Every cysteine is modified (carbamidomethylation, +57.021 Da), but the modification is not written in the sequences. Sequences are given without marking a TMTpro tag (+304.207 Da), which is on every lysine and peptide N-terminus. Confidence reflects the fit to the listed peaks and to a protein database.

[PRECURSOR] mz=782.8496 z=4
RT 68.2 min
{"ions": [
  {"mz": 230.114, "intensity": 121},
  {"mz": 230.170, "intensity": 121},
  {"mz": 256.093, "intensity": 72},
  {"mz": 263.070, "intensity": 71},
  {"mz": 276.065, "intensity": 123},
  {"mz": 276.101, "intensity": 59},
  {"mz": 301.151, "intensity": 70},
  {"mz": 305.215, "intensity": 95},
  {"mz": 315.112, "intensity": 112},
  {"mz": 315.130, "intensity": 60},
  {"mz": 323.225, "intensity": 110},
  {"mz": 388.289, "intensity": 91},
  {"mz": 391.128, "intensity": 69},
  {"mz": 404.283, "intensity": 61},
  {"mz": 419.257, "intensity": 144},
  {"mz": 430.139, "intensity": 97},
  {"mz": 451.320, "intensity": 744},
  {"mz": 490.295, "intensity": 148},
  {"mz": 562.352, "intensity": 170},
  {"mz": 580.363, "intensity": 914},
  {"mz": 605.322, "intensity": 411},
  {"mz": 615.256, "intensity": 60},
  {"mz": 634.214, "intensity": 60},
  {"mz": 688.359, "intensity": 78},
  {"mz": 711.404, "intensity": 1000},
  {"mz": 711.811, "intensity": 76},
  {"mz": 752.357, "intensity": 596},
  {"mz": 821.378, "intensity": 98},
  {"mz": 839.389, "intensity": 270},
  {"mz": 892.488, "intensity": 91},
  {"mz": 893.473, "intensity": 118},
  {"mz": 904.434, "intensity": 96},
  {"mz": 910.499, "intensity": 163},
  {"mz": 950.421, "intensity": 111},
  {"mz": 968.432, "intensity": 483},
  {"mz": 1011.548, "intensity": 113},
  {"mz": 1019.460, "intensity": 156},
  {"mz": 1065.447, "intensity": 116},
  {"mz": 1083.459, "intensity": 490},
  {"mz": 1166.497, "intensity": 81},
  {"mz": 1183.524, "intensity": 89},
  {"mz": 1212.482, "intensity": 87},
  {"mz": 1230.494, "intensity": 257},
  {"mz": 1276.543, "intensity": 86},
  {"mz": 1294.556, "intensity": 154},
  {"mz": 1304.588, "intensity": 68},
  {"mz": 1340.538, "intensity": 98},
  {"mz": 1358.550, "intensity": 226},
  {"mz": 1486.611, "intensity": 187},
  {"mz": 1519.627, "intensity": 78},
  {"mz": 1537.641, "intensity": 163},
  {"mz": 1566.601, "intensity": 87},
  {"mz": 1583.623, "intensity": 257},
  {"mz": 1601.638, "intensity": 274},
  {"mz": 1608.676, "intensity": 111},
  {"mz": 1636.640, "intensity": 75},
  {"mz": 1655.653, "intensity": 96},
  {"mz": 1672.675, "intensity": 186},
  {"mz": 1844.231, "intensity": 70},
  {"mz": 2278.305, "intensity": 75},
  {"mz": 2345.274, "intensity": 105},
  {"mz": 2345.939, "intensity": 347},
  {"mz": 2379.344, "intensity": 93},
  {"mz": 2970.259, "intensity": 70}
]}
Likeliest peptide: NADM[+15.9949]SEDM[+15.9949]QQDAVDCATQAMEK
Probability correct: 0.99
Could also be: n/a
Calculated mass: 3127.3699 Da | Precursor mass error: -0.2 ppm | Intensity explained: 82% | Bonds covered: 17 of 21 | Source protein: Dynein light chain 2, cytoplasmic (Dynll2, Q78P75) | Precursor neutral mass: 3127.369 Da | Order taken from the database: V13-A16, Q18-A19
Assigned peaks:
451.320,y1
580.363,y2
711.404,y3
910.499,y5
1011.548,y6
419.257,b1
490.295,b2
605.322,b3
752.357,b4
839.389,b5
968.432,b6
1083.459,b7
1230.494,b8
1358.550,b9
1486.611,b10
1601.638,b11
1672.675,b12
562.352,y2-H2O
892.488,y5-H2O
893.473,y5-NH3
688.359,b4-CH4SO
821.378,b5-H2O
904.434,b6-CH4SO
950.421,b6-H2O
1019.460,b7-CH4SO
1065.447,b7-H2O
1166.497,b8-CH4SO
1212.482,b8-H2O
1294.556,b9-CH4SO
1340.538,b9-H2O
1537.641,b11-CH4SO
1583.623,b11-H2O
1608.676,b12-CH4SO
1655.653,b12-NH3
230.114,int(TQ)
263.070,int(DM[+15.9949])
276.065,int(DC)
276.101,int(M[+15.9949]Q)
301.151,int(ATQ)
315.130,int(QDA)
391.128,int(DM[+15.9949]Q)
305.215,tag ion

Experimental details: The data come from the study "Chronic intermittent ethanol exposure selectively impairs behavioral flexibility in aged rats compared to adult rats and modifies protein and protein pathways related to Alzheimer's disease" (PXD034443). Source species: Rattus norvegicus. Experimental condition: material: hippocampus; time: young adult (8 weeks old at start); tmt mix: ethanol gavage and water gavage rats; fraction: 6. Digestion of the proteins employed trypsin. Data acquired on Q Exactive HF.